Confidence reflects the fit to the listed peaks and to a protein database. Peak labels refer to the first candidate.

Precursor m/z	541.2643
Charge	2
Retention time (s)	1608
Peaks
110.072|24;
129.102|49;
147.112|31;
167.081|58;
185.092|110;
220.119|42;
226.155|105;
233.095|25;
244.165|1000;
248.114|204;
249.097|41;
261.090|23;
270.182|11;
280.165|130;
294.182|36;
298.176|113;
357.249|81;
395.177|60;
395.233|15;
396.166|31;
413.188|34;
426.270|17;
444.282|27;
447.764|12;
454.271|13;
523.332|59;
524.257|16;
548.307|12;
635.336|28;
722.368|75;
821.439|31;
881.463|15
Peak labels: 147.112 y1 +K, 548.307 y6, 635.336 y7 +S, 722.368 y8 +S, 821.439 y9 +V, 261.090 b2 +EM, 129.102 y1-H2O, 233.095 a2
Suggested sequence: EMVSSSVSGAK
Match confidence: 0.90
Next best: none in contention
Elemental formula: C43H76N12O18S
Calculated monoisotopic mass: 1080.5121 Da
Precursor mass error: +1.8 ppm
Backbone bonds with an ion: 5 of 10
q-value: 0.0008
Protein match: Perilipin (Plin3, A0A8I6A147)
Residues: 140-150

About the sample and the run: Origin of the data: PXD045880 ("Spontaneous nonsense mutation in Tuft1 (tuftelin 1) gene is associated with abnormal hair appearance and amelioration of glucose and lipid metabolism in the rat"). The biological material was derived from Rattus norvegicus. Conditions of this sample: strain: BXH6 recombinant inbred; material: liver; genotype: Tuft1 nonsense mutant. The sample was digested using trypsin. Instrument: Orbitrap Exploris 480, HCD.